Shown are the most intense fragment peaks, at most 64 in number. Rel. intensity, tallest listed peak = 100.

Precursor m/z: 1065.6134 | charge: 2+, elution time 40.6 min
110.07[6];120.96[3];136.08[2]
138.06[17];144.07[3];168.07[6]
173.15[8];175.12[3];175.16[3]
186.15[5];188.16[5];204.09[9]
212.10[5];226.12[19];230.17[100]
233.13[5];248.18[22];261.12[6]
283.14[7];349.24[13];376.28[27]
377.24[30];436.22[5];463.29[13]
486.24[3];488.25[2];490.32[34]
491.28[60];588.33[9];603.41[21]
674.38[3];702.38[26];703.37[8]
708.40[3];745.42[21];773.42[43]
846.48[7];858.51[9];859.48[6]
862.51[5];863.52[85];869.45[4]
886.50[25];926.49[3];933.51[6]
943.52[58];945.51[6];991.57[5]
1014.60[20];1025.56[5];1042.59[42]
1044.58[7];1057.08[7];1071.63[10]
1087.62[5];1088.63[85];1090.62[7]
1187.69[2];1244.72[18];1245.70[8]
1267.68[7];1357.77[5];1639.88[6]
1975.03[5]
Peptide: [+229.1629]-FNPNAIGVPQPYLNK[+229.1629] [confident]
PTMs: a TMT 6/10/11-plex tag on the N-terminus and a TMT 6/10/11-plex tag on K15
Formula: C94[13C]8H158N22[15N]2O25
Calculated monoisotopic mass: 2129.2039 Da
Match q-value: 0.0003
Source protein: Cartilage intermediate layer protein 1 (CILP, O75339)
Location: 842-856
Order not fixed by the main ion series: P11-Y12
What each peak is: 376.28 [y1], 490.32 [y2], 603.41 [y3], 863.52 [y5], 991.57 [y6], 1088.63 [y7], 1187.69 [y8], 1244.72 [y9], 377.24 [b1], 491.28 [b2], 588.33 [b3], 702.38 [b4], 773.42 [b5], 886.50 [b6], 943.52 [b7], 1042.59 [b8], 846.48 [y5-NH3], 926.49 [b7-NH3], 1025.56 [b8-NH3], 349.24 [a1], 463.29 [a2], 674.38 [a4], 745.42 [a5], 1014.60 [a8], 212.10 [NP internal], 226.12 [PQ internal], 233.13 [PY-CO internal], 261.12 [PY internal], 283.14 [PNA internal], 486.24 [PQPY internal], 488.25 [PYLN internal], 136.08 [Imm-Y], 230.17 [intact tag]

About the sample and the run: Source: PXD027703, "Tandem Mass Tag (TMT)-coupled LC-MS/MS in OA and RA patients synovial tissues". The sample was sourced from Homo sapiens. Protein cleavage by trypsin. Instrument used: Q Exactive. Fragmentation used: HCD.